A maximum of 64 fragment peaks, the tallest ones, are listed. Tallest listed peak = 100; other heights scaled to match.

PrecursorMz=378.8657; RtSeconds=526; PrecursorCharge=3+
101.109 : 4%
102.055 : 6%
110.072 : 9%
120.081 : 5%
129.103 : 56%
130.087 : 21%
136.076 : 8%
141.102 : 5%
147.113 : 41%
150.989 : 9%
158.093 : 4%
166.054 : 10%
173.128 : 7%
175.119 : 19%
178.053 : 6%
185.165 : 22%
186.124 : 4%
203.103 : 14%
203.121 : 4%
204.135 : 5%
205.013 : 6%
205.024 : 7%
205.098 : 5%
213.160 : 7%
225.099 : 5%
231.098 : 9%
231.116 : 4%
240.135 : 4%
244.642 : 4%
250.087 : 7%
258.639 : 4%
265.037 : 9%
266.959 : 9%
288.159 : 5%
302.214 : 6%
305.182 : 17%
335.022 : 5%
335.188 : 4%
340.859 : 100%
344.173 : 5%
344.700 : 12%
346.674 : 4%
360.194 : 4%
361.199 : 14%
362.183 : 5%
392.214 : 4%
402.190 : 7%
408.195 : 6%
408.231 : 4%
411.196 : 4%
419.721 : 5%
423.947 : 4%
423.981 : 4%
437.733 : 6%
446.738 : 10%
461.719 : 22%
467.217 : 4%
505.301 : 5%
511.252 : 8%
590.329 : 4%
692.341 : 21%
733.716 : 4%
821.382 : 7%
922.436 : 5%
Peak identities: 129.103 -> y1-H2O | 147.113 -> y1 | 461.719 -> y7^2+ | 185.165 -> a2 | 130.087 -> y1-NH3 | 692.341 -> y5 | 511.252 -> y8^2+ | 821.382 -> y6 | 213.160 -> b2 | 402.190 -> y6-H2O^2+ | 102.055 -> imm. E | 922.436 -> y7 | 411.196 -> y6^2+ | 346.674 -> y5^2+ | 101.109 -> imm. K
Putative peptide: LVTEC(+57.02)EQKK
Estimated confidence: firm
Lower-ranked matches: nothing close
Mods: carbamidomethylation on C5; Chemical formula: C47H83N13O17S; Error: +0.2 ppm; Matched intensity: 36%

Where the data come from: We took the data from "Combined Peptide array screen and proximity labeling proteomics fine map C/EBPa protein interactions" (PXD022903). Taxon: Homo sapiens. Recorded for this sample: strain: NB4; material: cells; extract: neutravidin pulldown of biotinylated proteins; method: BioID, label-free DDA, Q Exactive HF-X. The digest was prepared with trypsin. Ion dissociation was performed by HCD.